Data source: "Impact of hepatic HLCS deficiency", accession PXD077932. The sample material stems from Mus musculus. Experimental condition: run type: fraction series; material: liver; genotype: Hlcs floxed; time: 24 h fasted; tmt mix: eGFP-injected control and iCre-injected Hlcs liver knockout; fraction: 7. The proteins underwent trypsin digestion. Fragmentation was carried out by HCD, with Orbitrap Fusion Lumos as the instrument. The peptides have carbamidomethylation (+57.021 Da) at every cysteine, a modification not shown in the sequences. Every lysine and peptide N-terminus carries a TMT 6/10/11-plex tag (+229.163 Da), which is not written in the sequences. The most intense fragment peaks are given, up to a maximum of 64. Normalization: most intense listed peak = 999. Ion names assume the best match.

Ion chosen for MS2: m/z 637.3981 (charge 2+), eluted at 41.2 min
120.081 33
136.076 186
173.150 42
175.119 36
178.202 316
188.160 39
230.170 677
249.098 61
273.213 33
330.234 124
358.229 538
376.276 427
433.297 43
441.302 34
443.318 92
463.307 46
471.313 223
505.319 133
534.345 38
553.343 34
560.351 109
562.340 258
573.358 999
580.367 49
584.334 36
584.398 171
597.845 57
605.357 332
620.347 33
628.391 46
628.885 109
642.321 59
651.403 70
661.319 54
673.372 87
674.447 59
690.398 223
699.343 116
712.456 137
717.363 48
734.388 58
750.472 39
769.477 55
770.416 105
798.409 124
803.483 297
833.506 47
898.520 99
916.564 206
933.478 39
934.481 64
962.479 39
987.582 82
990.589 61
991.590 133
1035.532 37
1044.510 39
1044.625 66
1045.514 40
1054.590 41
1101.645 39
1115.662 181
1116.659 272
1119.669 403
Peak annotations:
mz,ion
230.170,cleaved tag
330.234,a1
358.229,b1
376.276,y1
443.318,a2
471.313,b2
505.319,y2
562.340,y3
584.398,b3
628.391,parent-H2O++
628.885,parent-NH3++
673.372,y4-NH3
690.398,y4
712.456,b4
769.477,b5
803.483,y5
898.520,b6
916.564,y6
Proposed peptide: QILQGEK - 0.99
Chemical formula: C51[13C]8H102N12[15N]2O16
Theoretical neutral mass: 1272.7807 Da
Cleavages seen: 6 of 6
Source protein: Signal transducer and transcription activator 6 (Stat6, P52633)
Taxon: Mus musculus